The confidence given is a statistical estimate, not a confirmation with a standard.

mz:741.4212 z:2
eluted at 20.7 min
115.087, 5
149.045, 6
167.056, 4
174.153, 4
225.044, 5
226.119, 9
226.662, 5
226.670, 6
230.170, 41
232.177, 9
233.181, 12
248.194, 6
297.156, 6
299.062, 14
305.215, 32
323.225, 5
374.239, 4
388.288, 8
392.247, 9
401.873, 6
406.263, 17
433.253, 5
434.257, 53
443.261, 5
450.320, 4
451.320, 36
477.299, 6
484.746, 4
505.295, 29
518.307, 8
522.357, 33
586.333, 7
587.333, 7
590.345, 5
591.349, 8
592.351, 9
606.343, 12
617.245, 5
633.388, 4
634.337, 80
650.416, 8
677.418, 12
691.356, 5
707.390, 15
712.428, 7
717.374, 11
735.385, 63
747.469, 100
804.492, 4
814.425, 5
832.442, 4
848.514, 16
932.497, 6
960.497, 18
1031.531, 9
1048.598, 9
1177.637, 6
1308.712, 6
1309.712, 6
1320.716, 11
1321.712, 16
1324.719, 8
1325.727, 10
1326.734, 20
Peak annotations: 226.119 int PQ; 297.156 int PQA; 305.215 cleaved tag; 374.239 y4 2+; 406.263 a1; 434.257 b1; 451.320 y1; 477.299 a2; 505.295 b2; 522.357 y2; 606.343 a3; 633.388 y3-NH3; 634.337 b3; 650.416 y3; 707.390 a4; 717.374 b4-H2O; 735.385 b4; 747.469 y4; 814.425 b5-H2O; 832.442 b5; 848.514 y5; 932.497 a6; 960.497 b6; 1031.531 b7; 1048.598 y7
Proposed peptide: (+304.21)-EAETPQAK(+304.21) [very strong]
Explained intensity: 65%; Cleavages seen: 7 of 7

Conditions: Material from Homo sapiens was analysed. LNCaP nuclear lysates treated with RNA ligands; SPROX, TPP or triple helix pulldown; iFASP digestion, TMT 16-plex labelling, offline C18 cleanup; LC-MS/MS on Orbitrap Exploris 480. Digestion was done with trypsin. Instrument: Orbitrap Exploris 480, HCD.